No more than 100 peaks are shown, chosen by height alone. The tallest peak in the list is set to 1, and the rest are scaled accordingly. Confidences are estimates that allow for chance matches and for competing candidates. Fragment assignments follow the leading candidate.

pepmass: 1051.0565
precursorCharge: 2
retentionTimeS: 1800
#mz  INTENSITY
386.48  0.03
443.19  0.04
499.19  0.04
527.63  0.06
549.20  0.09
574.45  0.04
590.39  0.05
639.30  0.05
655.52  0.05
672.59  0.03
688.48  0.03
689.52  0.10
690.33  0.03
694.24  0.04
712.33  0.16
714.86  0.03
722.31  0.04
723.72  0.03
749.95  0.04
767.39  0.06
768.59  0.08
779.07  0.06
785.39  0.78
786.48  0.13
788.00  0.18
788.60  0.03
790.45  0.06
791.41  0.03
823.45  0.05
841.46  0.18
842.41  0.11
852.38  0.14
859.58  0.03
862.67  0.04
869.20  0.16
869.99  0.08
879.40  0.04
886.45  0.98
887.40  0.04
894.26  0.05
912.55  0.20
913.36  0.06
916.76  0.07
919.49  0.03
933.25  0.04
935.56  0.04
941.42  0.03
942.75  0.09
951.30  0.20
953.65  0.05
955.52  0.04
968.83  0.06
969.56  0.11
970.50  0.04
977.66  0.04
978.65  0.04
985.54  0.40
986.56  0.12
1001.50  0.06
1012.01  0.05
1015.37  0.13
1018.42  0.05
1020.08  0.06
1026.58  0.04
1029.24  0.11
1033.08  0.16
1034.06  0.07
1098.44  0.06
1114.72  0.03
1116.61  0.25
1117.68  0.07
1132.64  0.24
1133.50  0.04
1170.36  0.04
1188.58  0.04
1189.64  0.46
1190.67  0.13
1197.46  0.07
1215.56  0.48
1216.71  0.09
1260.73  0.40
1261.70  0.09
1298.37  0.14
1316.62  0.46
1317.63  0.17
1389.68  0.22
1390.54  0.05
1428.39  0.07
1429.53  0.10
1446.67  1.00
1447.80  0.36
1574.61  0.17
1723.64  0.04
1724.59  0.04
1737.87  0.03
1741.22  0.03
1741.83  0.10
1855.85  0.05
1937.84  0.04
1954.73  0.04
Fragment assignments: 574.45: y5, 688.48: y6 +N, 785.39: y7 +P, 886.45: y8 +T, 985.54: y9 +V, 1132.64: y10 +F, 1189.64: y11 +G, 1260.73: y12 +A, 1389.68: y13 +E, 1446.67: y14 +G, 788.00: y15^2 +K, 1737.87: y16 +Y, 1001.50: y18^2 +TY, 712.33: b6, 841.46: b7 +E, 912.55: b8 +A, 1116.61: b10 +GF, 1215.56: b11 +V, 1316.62: b12 +T, 1741.83: b16, 1855.85: b17 +N, 767.39: y7-H2O, 694.24: b6-H2O, 823.45: b7-H2O, 1098.44: b10-H2O, 1937.84: b18-NH3, 499.19: a4, 941.42: a9, 951.30: y17^2 or b9-H2O, 786.48: y7 M+1, 842.41: b7 M+1, 887.40: y8 M+1, 913.36: b8 M+1, 986.56: y9 M+1, 1117.68: b10 M+1, 1133.50: y10 M+1, 1190.67: y11 M+1, 1216.71: b11 M+1, 1261.70: y12 M+1, 1317.63: b12 M+1, 1390.54: y13 M+1, 1447.80: y14 M+1
Candidate peptides: {"VTYYKGEAGFVTPNTLNVK": "almost certain, 99%"}
PTMs: none
Monoisotopic mass: 2100.0892 Da
Intensity explained: 71%
Backbone bonds with an ion: 15 of 18
Protein: Dihydrolipoyl dehydrogenase (Q04933)
Residues: 117-135
Measured neutral mass: 2100.098 Da
Order not fixed by the main ion series: T2-Y3, T15-L16, V18-K19

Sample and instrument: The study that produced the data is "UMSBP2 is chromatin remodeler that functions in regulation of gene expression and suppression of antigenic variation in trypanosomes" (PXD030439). Organism of origin: Trypanosoma brucei. Experimental condition: material: cell lysate; treatment: affinity pull-down with TbUMSBP2 bait; extract: high-salt eluate, SDS-PAGE gel band, tryptic digest. Proteolytic enzyme: trypsin. Acquisition details: instrument LTQ Orbitrap, fragmentation CID. Fragment m/z values are accurate only to about 0.5.